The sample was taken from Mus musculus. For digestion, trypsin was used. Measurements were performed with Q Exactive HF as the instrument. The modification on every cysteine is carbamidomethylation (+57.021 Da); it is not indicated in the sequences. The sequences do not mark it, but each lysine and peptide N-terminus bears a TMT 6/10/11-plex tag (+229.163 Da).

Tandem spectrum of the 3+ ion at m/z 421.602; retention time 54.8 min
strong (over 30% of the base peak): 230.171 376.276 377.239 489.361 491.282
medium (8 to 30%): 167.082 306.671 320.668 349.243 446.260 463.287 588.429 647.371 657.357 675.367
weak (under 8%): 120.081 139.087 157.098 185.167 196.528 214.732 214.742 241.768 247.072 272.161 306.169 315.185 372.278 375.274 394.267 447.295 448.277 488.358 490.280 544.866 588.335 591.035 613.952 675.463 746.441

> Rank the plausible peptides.
FNPSVLK 0.99

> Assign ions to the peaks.
imm F: 120.081
cleaved tag: 230.171
a1: 349.243
y1: 376.276
b1: 377.239
a2: 463.287
y2: 489.361
b2: 491.282
b3: 588.335
y3: 588.429
a4: 647.371
b4-H2O: 657.357
b4: 675.367
y4: 675.463

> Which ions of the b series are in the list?
b1, b2, b3 and b4.

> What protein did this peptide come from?
Isoform 2 of LIM domain-binding protein 3 (Ldb3, Q9JKS4-2), residues 122 to 128; number of other genes with the same peptide: 1.

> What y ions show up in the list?
y1, y2, y3 and y4.